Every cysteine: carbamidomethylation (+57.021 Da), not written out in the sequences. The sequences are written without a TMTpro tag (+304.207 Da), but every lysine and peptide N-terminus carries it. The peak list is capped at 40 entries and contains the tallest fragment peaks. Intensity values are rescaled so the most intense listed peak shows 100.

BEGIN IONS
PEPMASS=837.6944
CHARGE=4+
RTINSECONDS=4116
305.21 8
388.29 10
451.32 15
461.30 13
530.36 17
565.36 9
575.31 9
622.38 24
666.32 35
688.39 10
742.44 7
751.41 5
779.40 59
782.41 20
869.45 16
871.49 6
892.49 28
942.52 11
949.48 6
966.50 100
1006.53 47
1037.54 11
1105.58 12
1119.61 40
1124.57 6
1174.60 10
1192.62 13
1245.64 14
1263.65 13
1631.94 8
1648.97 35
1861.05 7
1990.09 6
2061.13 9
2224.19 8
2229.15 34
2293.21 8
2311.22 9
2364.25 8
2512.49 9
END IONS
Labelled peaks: 305.21 [tag ion], 451.32 [y1], 530.36 [PK internal], 565.36 [y2], 622.38 [y3], 666.32 [b4], 742.44 [PKPD internal], 751.41 [a5], 779.40 [b5], 782.41 [y4], 869.45 [y5], 871.49 [PKPDE internal], 892.49 [b6], 942.52 [PKPDEA internal], 949.48 [y6-NH3], 966.50 [y6], 1006.53 [b7], 1037.54 [y7], 1119.61 [b8], 1124.57 [y8], 1631.94 [b10-NH3], 1648.97 [b10], 1861.05 [b12], 1990.09 [b13], 2061.13 [b14], 2224.19 [b15], 2229.15 [y15], 2293.21 [b16-H2O], 2311.22 [b16], 2364.25 [b17-H2O]
Top hit: GGSCLLNIPKPDEAYSAPSCGNK
Estimated probability: 99%
PTMs: only the fixed ones; Monoisotopic mass: 3346.7471 Da; Precursor error: +0.4 ppm; Matched intensity: 84%; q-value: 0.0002; Species: Rattus norvegicus

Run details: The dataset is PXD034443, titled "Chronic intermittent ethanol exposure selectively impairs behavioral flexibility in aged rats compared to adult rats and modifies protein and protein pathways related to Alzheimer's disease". Species of origin: Rattus norvegicus. The sample: material: hippocampus; time: aged (70 weeks old at start); tmt mix: ethanol gavage and water gavage rats; fraction: 10. Protein digestion was performed with trypsin. Instrument: Q Exactive HF.